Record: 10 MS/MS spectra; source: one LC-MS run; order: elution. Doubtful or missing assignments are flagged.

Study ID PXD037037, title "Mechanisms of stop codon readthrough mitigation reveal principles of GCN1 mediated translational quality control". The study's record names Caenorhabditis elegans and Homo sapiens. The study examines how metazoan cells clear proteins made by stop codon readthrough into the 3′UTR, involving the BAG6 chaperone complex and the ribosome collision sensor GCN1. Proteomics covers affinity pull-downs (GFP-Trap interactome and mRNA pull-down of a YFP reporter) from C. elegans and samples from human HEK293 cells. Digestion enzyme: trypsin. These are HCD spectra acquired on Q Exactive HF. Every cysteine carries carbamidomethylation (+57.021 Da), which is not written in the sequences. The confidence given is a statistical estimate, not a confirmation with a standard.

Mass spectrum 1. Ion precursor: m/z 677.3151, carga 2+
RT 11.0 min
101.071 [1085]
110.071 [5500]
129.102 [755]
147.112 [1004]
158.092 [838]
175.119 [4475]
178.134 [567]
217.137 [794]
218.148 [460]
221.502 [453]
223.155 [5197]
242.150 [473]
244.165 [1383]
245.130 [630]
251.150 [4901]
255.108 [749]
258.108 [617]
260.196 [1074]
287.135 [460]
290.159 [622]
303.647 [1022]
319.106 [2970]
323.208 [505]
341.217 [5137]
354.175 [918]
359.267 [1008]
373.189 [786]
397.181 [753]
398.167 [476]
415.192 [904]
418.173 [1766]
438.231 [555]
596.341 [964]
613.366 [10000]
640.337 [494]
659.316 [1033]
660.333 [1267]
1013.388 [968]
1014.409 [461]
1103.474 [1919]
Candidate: HLSTCDGQNPPK
Assignment confidence: probable
PTMs: only the fixed ones
Elemental formula: C55H88N18O20S
Share of listed intensity explained: 44%
Protein: NF-kappa-B-repressing factor (NKRF, O15226)
Protein positions: 33-44
Taxon: Homo sapiens
Residues the ladder does not order: H1-L2, S3-D6, G7-N9
Peak assignments: 101.071 imm Q; 110.071 imm H; 129.102 y1-H2O; 147.112 y1; 223.155 a2; 244.165 y2; 251.150 b2; 323.208 y3-H2O; 341.217 y3; 397.181 GQNP internal; 438.231 y4-NH3; 640.337 y6; 1103.474 y10

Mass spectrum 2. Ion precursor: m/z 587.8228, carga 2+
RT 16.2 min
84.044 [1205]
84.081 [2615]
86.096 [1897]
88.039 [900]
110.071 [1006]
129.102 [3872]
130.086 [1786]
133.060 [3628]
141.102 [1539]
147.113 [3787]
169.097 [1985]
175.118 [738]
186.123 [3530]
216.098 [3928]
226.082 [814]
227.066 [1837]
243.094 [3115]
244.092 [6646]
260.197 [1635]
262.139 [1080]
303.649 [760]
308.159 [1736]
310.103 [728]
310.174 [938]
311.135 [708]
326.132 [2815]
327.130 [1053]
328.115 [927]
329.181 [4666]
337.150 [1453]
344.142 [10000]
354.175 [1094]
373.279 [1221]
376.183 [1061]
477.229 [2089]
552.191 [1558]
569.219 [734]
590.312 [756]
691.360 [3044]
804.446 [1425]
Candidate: QNKITITNDK
Assignment confidence: confident
PTMs: none
Elemental formula: C49H87N15O18
Share of listed intensity explained: 37%
Protein: Heat shock protein hsp-1 (hsp-1, P09446)
Protein positions: 499-508
Taxon: Caenorhabditis elegans
Residues the ladder does not order: Q1-K3
Peak assignments: 84.044 imm Q-NH3; 84.081 imm K-NH3; 86.096 imm L/I; 88.039 imm D; 129.102 y1-H2O; 130.086 y1-NH3; 147.113 y1; 226.082 b2-NH3; 262.139 y2; 329.181 ITN internal; 354.175 b3-NH3; 376.183 y3; 477.229 y4; 590.312 y5; 691.360 y6; 804.446 y7

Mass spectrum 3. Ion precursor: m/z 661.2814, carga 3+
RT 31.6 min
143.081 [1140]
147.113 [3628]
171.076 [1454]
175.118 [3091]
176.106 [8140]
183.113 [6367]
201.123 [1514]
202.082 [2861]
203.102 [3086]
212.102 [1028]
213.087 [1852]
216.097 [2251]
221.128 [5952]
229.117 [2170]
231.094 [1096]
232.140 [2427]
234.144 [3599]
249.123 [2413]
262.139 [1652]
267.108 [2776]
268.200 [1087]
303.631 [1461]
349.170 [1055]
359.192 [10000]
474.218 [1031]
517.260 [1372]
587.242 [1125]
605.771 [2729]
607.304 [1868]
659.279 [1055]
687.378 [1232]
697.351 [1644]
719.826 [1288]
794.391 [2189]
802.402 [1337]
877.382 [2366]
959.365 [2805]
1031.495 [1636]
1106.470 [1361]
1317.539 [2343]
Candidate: FTNSNTPNSYNHMDPDK
Assignment confidence: probable
PTMs: none
Elemental formula: C83H120N24O31S
Share of listed intensity explained: 28%
Protein: Torsin-1A-interacting protein 1 (TOR1AIP1, Q5JTV8)
Protein positions: 540-556
Taxon: Homo sapiens
Residues the ladder does not order: F1-T2, N3-T6, P7-M13
Peak assignments: 147.113 y1; 221.128 a2; 249.123 b2; 262.139 y2; 359.192 y3; 474.218 y4; 659.279 y11^2; 1317.539 y11

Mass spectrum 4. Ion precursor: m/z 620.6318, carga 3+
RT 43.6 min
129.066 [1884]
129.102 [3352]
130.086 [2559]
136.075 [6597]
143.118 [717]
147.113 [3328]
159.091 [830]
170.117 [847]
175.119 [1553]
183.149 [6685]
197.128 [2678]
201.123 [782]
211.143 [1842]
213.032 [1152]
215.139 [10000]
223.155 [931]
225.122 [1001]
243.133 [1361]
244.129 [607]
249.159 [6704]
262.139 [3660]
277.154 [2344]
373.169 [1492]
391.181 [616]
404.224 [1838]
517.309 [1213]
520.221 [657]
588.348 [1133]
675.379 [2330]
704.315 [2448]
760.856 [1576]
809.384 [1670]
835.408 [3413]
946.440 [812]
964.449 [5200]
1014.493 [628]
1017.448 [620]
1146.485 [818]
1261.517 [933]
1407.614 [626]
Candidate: EIPLSETERGEVEEDK
Assignment confidence: probable
PTMs: none
Elemental formula: C77H126N20O33
Share of listed intensity explained: 39%
Protein: Golgin subfamily B member 1 (GOLGB1, Q14789)
Protein positions: 1026-1041
Taxon: Homo sapiens
Residues the ladder does not order: E1-I2, S5-V12
Peak assignments: 129.102 y1-H2O; 130.086 y1-NH3; 147.113 y1; 215.139 a2; 225.122 b2-H2O; 243.133 b2; 244.129 y2-H2O; 262.139 y2; 373.169 y3-H2O; 391.181 y3; 520.221 y4; 704.315 y12^2; 760.856 y13^2; 809.384 y14^2; 1407.614 y12
Probable co-eluting peptide: YLECSALTQR, charge 2, m/z 620.80; its peaks: 175.119 y1; 277.154 b2; 404.224 y3; 517.309 y4; 588.348 y5; 675.379 y6; 835.408 y7; 964.449 y8

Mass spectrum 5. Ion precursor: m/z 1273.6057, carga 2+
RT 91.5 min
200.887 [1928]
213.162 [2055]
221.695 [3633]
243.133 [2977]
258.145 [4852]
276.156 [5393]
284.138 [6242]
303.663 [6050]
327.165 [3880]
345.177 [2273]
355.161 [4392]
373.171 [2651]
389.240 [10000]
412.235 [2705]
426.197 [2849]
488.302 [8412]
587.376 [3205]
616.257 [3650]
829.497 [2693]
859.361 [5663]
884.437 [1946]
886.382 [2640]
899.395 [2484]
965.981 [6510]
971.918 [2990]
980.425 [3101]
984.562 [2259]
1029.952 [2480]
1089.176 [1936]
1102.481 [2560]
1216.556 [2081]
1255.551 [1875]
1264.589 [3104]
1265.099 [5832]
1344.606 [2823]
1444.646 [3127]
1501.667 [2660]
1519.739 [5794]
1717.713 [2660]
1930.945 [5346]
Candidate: ESGVAGDPWKEETDTDLEVVLEK
Assignment confidence: probable
PTMs: none
Elemental formula: C110H172N26O43
Share of listed intensity explained: 74%
Protein: Lysine-rich nucleolar protein 1 (KNOP1, Q1ED39)
Protein positions: 296-318
Taxon: Homo sapiens
Residues the ladder does not order: E1-V4, A5-D7, P8-W9, E11-D14, T15-D16, L17-E18, E22-K23
Peak assignments: 243.133 LE internal; 258.145 y2-H2O; 276.156 y2; 284.138 PW internal; 345.177 a4; 355.161 b4-H2O; 373.171 b4; 389.240 y3; 412.235 PWK internal; 426.197 b5-H2O; 488.302 y4; 587.376 y5; 616.257 b7; 829.497 y7; 859.361 b16^2; 899.395 b9; 965.981 y16^2; 971.918 b18-NH3^2; 980.425 b18^2; 1029.952 b19^2; 1264.589 p-H2O^2; 1265.099 p-NH3^2; 1501.667 b14; 1519.739 y13; 1717.713 b16; 1930.945 y16

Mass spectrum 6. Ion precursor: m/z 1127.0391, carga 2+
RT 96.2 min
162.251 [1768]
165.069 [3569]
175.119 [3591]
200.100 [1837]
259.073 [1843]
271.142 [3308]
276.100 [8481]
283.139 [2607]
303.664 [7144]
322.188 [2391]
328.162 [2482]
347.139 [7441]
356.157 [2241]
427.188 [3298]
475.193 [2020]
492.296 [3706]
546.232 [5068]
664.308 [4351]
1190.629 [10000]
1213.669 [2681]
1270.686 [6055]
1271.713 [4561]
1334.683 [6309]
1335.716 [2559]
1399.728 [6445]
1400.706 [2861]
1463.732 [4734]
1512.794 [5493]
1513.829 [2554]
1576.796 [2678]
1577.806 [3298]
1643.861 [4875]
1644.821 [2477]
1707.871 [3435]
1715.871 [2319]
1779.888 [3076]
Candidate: M(+15.99)QAQAMLEGSPQLNM(+15.99)VGLFR
Assignment confidence: confident
PTMs: oxidation on M1 and oxidation on M15
Elemental formula: C95H157N27O30S3
Share of listed intensity explained: 64%
Protein: Mitochondrial adenyl nucleotide antiporter SLC25A24 (SLC25A24, Q6NUK1)
Protein positions: 413-432
Taxon: Homo sapiens
Residues the ladder does not order: M1-Q2, G9-S10, P11-V16, G17-L18
Peak assignments: 175.119 y1; 200.100 QA internal; 259.073 b2-NH3; 276.100 b2; 283.139 b3-CH4SO; 322.188 y2; 328.162 QAQ internal; 347.139 b3; 475.193 b4; 492.296 y4; 546.232 b5; 1190.629 y10; 1213.669 y11-CH4SO; 1270.686 y12-CH4SO; 1334.683 y12; 1399.728 y13-CH4SO; 1463.732 y13; 1576.796 y14; 1577.806 y14+i; 1643.861 y15-CH4SO; 1707.871 y15

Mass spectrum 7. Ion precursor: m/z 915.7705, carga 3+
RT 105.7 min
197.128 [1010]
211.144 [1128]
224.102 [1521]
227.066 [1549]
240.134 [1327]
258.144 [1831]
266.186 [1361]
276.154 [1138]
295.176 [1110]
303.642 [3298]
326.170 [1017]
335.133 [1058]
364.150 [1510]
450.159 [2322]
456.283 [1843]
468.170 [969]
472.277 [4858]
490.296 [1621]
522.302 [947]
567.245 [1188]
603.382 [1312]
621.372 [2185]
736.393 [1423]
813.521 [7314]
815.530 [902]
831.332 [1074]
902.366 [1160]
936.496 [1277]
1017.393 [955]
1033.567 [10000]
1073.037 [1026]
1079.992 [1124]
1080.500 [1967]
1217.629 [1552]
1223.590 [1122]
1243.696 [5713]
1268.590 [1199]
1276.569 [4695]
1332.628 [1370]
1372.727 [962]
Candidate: GLEDGEAGEEEEKEPLPSLDVFLSR
Assignment confidence: probable
PTMs: none
Elemental formula: C118H185N29O46
Share of listed intensity explained: 30%
Protein: Splicing factor ESS-2 homolog (ESS2, Q96DF8)
Protein positions: 130-154
Taxon: Homo sapiens
Residues the ladder does not order: G1-E3, D4-E6, A7-K13, P15-L16, S18-L19, F22-R25
Peak assignments: 522.302 y4; 621.372 y5; 736.393 y6; 936.496 y8; 1033.567 y9; 1073.037 y19^2; 1223.590 y22^2; 1243.696 y11; 1372.727 y12

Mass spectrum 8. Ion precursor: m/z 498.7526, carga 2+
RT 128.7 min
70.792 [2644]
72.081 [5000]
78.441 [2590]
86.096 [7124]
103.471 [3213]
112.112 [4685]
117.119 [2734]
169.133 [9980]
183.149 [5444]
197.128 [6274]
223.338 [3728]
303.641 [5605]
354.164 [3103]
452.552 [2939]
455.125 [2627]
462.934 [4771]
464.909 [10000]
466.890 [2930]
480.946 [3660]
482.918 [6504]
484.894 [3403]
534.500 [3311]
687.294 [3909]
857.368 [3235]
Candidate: (-17.03)-QEILPEER
Assignment confidence: possible
Peak assignments: 86.096 imm L/I; 354.164 b3

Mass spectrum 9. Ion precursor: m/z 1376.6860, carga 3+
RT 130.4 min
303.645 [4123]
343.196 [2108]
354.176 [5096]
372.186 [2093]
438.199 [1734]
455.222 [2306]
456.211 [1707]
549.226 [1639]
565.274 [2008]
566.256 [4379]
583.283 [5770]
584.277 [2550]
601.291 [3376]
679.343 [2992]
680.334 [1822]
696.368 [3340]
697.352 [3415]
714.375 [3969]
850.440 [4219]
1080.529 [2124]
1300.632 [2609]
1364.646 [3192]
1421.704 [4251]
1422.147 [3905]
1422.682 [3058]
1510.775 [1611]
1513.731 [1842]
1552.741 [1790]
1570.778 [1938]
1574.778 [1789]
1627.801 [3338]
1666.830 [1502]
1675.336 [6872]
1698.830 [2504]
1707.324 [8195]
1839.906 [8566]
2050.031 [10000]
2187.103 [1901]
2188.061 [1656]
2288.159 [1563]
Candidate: NGSITQIPILTM(+15.99)PNDDITHPIPDLTGYITEGQIYVDR via the M+1 peak
Assignment confidence: probable
PTMs: oxidation on M12
Elemental formula: C182H288N46O61S
Share of listed intensity explained: 69%
Residues the ladder does not order: N1-I4, T5-Q6, P8-M12, P13-I17, P20-I21, P22-D23, L24-I28, G31-R37
Peak assignments: 343.196 ITQ internal; 354.176 b4-H2O; 372.186 b4; 455.222 b5-H2O; 456.211 b5-NH3; 583.283 b6-H2O; 601.291 b6; 696.368 b7-H2O; 697.352 b7-NH3; 714.375 b7; 850.440 y7; 1080.529 y9; 1364.646 y24-NH3^2; 1421.704 y25^2; 1574.778 b29^2; 1627.801 y14; 1675.336 y30-CH4SO^2; 1698.830 y30-NH3^2; 1707.324 y30^2; 1839.906 b17; 2050.031 y18; 2187.103 y19; 2288.159 b21

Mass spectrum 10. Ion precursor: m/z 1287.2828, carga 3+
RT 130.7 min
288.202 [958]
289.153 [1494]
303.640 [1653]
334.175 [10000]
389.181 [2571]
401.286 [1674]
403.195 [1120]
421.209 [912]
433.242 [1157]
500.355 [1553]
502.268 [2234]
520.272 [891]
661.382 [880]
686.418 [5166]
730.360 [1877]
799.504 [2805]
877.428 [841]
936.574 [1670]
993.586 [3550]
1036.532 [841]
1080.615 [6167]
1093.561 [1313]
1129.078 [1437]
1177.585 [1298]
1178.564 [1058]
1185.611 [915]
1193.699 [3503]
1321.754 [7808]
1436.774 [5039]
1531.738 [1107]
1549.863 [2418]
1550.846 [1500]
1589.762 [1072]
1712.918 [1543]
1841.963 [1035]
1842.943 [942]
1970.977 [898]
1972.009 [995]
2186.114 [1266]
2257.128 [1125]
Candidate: GYLVSVDGYM(+15.99)NM(+15.99)QLANTEEYIDGALSGHLGEVLIR
Assignment confidence: confident
PTMs: oxidation on M10 and oxidation on M12
Elemental formula: C168H263N43O57S2
Share of listed intensity explained: 81%
Protein: Small nuclear ribonucleoprotein F (SNRPF, P62306)
Protein positions: 31-65
Taxon: Homo sapiens
Residues the ladder does not order: G1-L3, V6-Q13, T17-E18, G23-A24, G30-E31, I34-R35
Peak assignments: 288.202 y2; 334.175 b3; 389.181 M(+15.99)QL internal; 401.286 y3; 433.242 b4; 500.355 y4; 502.268 b5-H2O; 520.272 b5; 661.382 y13^2; 686.418 y6; 799.504 y7; 936.574 y8; 993.586 y9; 1036.532 y19^2; 1080.615 y10; 1093.561 y20^2; 1129.078 y21^2; 1185.611 y22^2; 1193.699 y11; 1321.754 y13; 1436.774 y14; 1549.863 y15; 1712.918 y16; 1841.963 y17; 2186.114 y20; 2257.128 y21